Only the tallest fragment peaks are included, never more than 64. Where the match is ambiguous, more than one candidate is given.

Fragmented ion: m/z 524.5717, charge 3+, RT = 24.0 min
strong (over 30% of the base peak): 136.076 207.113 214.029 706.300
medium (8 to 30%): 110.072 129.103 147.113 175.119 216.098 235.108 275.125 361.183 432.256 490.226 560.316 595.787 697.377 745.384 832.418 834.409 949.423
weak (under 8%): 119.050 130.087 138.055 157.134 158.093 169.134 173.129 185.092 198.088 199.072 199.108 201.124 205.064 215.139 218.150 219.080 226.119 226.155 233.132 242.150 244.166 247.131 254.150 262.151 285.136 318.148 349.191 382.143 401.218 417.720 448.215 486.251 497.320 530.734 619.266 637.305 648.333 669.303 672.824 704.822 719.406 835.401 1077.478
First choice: YAM[Oxidation]LQDKSEEGER - very high, 99%
Modified residues: oxidation on M3; Theoretical neutral mass: 1570.6933 Da; Explained intensity: 45%; Cleavages seen: 10 of 12; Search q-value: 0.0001; Taxon: Homo sapiens; Residues whose order the peaks leave open: D6-K7, G11-E12
Peak annotations: 136.076 is Imm-Y, 158.093 is y1-NH3, 175.119 is y1, 207.113 is a2, 219.080 is int. AM[Oxidation], 235.108 is b2, 242.150 is int. LQ, 361.183 is y3, 382.143 is b3, 490.226 is y4, 530.734 is y9-NH3++, 595.787 is y10++, 619.266 is y5, 637.305 is y11-CH4SO++, 669.303 is y11++, 672.824 is y12-CH4SO++, 704.822 is y12++, 706.300 is y6, 949.423 is y8, 1077.478 is y9
Probable co-eluting peptide: M[Oxidation]GLFHHHHQGLSR [z=3] - 205.064 is b2, 262.151 is y2, 318.148 is b3, 432.256 is y4, 560.316 is y5, 697.377 is y6

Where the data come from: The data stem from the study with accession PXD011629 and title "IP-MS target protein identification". Sample details: material: SDS-PAGE gel band of immunoprecipitate; treatment: immunoprecipitation with monoclonal antibody; extract: antibody pull-down, in-gel digest. The protease here was trypsin. The method of fragmentation was HCD.